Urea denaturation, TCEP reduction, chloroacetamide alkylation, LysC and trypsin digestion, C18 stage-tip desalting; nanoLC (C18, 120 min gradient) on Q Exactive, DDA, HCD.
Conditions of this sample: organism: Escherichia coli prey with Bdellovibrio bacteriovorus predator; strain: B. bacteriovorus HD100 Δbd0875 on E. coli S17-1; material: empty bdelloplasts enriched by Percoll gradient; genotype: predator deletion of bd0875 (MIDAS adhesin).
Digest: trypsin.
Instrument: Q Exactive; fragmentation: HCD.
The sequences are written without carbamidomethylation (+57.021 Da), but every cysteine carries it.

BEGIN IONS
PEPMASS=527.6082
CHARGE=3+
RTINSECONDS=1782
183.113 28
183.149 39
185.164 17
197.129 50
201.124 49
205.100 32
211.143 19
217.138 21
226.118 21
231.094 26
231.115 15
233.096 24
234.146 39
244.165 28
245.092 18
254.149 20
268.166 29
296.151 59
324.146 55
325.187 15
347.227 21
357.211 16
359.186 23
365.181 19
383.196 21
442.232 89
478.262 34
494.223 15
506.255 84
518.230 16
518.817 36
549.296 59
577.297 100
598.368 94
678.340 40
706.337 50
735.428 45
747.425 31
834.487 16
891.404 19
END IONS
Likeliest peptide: RMAFAEQGITELSK - 99%
Mods: none; Formula: C68H113N19O22S; Monoisotopic mass: 1579.8028 Da; Backbone bonds with an ion: 8 of 13; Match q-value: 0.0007; Precursor neutral mass: 1579.803 Da; Residues the ladder does not order: R1-A3, I9-E11, S13-K14
Fragment annotation: 234.146 y2, 347.227 y3, 747.425 y7, 359.186 b3, 506.255 b4, 577.297 b5, 706.337 b6, 891.404 b8, 478.262 a4, 549.296 a5, 678.340 a6